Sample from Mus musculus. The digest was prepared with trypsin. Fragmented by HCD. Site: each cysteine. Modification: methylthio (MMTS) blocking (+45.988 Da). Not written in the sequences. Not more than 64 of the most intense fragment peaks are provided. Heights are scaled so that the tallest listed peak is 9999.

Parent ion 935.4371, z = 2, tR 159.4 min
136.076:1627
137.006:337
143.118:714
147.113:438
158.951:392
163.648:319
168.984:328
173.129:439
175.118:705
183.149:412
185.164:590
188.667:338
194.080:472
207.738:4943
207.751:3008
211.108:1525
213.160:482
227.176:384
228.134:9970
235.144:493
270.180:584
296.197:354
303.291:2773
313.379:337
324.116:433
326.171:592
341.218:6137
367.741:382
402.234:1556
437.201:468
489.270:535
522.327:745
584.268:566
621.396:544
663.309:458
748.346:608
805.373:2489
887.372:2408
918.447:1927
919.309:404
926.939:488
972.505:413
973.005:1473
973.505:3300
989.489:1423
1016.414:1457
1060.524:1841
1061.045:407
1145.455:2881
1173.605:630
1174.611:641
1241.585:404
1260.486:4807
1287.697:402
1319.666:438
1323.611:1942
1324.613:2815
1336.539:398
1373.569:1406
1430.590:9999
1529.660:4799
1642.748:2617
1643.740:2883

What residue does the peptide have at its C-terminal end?
Arginine (R)

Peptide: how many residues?
Length: 16 residues.

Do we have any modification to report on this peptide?
No, nothing to report.

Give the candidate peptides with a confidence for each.
VQLVGLDEESSEFICR
Confidence in the match: 99%
Competing matches: nothing close

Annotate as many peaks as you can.
175.118 = y1 | 324.116 = y2 | 437.201 = y3 | 584.268 = y4 | 887.372 = y7 | 1016.414 = y8 | 1145.455 = y9 | 1260.486 = y10 | 1373.569 = y11 | 1430.590 = y12 | 1529.660 = y13 | 1642.748 = y14 | 228.134 = b2 | 341.218 = b3 | 211.108 = b2-NH3 | 185.164 = LV-CO internal | 213.160 = LV internal | 270.180 = LVG internal | 1643.740 = y14 M+1

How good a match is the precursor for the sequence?
With a calculated m/z of 935.4397, the error comes to -2.8 ppm.

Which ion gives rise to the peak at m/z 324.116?
That peak, m/z 324.116, is y2: the last 2 residues (CR), charge 1+.